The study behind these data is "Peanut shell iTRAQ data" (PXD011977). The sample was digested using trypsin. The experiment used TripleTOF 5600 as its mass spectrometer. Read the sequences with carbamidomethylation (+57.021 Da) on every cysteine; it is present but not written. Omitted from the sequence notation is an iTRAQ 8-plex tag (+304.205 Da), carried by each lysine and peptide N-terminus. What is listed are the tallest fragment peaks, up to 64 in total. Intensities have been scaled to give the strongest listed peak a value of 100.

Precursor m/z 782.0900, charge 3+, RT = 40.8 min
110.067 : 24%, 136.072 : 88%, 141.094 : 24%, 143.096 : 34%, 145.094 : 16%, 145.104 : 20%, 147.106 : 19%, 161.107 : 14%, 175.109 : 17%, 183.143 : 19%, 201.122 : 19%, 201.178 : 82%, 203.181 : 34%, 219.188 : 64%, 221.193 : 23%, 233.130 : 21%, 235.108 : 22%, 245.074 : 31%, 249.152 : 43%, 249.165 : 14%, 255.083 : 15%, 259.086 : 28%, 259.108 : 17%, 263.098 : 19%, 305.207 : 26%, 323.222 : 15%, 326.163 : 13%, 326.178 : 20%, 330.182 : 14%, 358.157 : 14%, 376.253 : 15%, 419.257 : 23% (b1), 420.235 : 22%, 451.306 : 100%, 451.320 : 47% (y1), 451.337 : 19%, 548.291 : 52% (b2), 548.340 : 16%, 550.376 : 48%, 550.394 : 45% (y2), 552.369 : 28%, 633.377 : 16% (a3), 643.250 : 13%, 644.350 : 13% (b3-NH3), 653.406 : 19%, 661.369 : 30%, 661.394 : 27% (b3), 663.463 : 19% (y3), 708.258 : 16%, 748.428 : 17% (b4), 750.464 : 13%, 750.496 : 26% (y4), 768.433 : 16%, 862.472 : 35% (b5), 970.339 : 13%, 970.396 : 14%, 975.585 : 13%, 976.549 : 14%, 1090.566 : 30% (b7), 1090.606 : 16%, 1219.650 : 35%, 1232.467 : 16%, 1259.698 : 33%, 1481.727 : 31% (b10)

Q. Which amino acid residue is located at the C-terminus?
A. Lysine (K)

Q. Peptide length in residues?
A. Number of residues: 15.

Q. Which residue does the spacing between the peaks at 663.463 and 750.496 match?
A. They sit 87.033 apart, and that matches serine (S) (residue mass 87.032).

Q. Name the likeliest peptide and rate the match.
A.
- NEISNIDEFDISIVK (prob. 99%)

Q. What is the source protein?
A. Protein TRIGALACTOSYLDIACYLGLYCEROL 4 (Ahy_B09g095966, A0A444XHJ4), residues 110 to 124; the same sequence is also encoded elsewhere (other genes: 1).

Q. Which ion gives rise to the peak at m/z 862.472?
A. It is b5 at m/z 862.472: the first 5 residues (NEISN), charge 1+.

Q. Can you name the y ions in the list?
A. y1, y2, y3 and y4.